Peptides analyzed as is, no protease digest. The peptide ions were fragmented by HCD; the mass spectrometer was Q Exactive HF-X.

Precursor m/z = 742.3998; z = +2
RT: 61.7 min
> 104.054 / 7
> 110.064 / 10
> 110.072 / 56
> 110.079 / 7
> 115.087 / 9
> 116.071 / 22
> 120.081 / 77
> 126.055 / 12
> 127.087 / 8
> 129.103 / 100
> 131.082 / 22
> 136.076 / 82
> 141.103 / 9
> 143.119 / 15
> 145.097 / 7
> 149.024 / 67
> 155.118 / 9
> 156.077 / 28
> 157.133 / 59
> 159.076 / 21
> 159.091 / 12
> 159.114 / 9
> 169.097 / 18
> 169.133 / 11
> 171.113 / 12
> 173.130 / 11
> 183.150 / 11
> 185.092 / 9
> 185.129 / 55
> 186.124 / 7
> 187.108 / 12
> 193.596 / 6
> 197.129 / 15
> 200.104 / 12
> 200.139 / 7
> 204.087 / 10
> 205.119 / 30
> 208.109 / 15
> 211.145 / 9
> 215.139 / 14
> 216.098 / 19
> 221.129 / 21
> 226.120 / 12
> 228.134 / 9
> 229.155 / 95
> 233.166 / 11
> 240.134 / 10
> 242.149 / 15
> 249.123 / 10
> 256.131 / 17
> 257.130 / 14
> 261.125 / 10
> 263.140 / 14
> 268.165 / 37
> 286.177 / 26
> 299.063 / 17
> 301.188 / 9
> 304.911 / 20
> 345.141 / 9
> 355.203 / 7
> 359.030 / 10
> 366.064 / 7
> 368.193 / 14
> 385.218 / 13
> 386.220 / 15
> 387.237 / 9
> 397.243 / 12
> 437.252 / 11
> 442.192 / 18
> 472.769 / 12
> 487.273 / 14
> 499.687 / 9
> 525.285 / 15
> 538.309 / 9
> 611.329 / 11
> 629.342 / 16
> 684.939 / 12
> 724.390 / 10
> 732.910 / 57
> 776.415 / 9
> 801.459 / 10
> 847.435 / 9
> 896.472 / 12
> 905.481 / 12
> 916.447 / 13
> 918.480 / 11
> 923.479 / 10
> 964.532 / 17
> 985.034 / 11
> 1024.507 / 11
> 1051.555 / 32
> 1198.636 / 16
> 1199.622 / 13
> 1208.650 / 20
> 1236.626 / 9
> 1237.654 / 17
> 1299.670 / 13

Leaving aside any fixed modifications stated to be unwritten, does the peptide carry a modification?
Negative.

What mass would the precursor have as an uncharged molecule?
By the relation M = (m/z − 1.00728) × 2, M is 1482.785 Da.

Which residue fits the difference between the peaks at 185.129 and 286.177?
The gap is 101.048, which matches threonine (T), residue mass 101.048.

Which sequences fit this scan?
1) ALTFSYGRALQASV 99%

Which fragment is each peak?
m/z 136.076: imm. Y
m/z 120.081: imm. F
m/z 157.133: a2
m/z 185.129: b2
m/z 268.165: b3-H2O
m/z 1051.555: y10
m/z 205.119: y2
m/z 286.177: b3
m/z 1208.650: b11
m/z 1299.670: y12
m/z 187.108: y2-H2O
m/z 896.472: b8
m/z 801.459: y8

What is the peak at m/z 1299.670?
The signal at m/z 1299.670 is annotated y12: the last 12 residues (TFSYGRALQASV), charge 1+.

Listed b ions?
b2, b3, b8 and b11.